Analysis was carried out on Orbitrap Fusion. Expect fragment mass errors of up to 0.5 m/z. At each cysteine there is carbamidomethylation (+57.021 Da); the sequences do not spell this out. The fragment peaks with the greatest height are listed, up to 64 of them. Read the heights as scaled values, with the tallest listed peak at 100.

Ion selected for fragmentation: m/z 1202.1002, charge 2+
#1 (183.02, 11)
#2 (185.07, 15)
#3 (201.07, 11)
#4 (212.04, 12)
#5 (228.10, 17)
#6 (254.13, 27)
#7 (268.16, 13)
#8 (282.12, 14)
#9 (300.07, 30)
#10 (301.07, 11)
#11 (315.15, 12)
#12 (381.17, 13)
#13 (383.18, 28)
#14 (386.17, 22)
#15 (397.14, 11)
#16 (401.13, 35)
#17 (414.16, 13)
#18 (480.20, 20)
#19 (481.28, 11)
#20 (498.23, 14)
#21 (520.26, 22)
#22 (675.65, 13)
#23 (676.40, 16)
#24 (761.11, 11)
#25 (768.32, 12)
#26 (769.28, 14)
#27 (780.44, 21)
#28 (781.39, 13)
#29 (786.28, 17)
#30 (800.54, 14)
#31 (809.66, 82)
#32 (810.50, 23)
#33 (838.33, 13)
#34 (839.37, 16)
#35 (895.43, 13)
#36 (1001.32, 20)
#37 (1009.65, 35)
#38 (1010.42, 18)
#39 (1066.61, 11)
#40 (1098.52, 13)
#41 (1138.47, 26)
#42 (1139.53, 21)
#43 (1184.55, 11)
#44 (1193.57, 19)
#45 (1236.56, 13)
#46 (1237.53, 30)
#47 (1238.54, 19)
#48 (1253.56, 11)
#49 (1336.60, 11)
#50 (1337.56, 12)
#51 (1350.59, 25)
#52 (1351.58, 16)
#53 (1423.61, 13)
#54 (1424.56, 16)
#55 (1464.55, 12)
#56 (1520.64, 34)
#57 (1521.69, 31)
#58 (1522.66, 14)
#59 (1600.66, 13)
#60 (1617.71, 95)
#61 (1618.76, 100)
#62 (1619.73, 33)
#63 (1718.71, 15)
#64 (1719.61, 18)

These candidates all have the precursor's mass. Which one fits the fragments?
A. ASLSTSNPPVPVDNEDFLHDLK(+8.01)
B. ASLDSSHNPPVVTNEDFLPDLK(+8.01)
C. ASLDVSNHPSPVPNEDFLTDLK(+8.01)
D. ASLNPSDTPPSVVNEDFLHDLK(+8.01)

Result: D, ASLNPSDTPPSVVNEDFLHDLK(+8.01).

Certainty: confident
Explained peaks:
- 254.13: b3-18
- 268.16: y2
- 383.18: y3
- 386.17: b4
- 520.26: y4
- 761.11: y13^2
- 768.32: b8-18
- 769.28: b8-17
- 780.44: y6
- 781.39: y6 M+1
- 786.28: b8
- 800.54: y14-18^2
- 809.66: y14^2
- 895.43: y7
- 1009.65: y18^2
- 1066.61: y19^2
- 1138.47: y9
- 1139.53: y9 M+1
- 1237.53: y10
- 1238.54: y10 M+1
- 1336.60: y11
- 1423.61: y12
- 1520.64: y13
- 1521.69: y13 M+1
- 1617.71: y14
- 1618.76: y14 M+1
- 1718.71: y15
- 1719.61: y15 M+1